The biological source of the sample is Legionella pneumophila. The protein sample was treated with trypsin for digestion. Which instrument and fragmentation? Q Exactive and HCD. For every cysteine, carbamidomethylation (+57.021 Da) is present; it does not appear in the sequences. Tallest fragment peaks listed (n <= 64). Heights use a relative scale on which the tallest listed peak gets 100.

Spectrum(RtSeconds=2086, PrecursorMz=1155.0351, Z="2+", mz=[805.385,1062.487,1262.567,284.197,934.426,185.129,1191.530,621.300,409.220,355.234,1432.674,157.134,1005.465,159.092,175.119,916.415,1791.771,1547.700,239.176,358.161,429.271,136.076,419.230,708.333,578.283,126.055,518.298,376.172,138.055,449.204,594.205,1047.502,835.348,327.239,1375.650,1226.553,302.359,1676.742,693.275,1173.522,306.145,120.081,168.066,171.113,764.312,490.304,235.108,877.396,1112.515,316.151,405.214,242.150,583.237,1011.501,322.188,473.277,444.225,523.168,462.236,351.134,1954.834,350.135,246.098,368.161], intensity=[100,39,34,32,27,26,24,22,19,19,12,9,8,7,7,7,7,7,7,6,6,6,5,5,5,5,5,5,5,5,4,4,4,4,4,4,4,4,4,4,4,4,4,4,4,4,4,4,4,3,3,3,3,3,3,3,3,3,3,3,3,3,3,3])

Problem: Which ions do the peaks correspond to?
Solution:
mz,ion
175.119,y1 +R
322.188,y2 +F
409.220,y3 +S
621.300,y5 +PD
708.333,y6 +S
805.385,y7 +P
1005.465,y9 +AE
1062.487,y10 +G
1191.530,y11 +E
1262.567,y12 +A
1432.674,y14 +GL
1547.700,y15 +D
1676.742,y16 +E
1791.771,y17 +D
1954.834,y18 +Y
185.129,b2 +AL
284.197,b3 +V
355.234,b4 +A
518.298,b5 +Y
877.396,b8 +DED
1047.502,b10 +GL
1375.650,b14
1173.522,y11-H2O
916.415,b9-H2O
157.134,a2
327.239,a4
490.304,a5
171.113,int. VA
235.108,int. AY
242.150,int. GLA
350.135,int. AYD
449.204,int. VAYD
523.168,int. YDED
120.081,immonium F
136.076,immonium Y

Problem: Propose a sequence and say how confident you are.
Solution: ALVAYDEDGLAEGAEPSPDSFR [confident, 99%]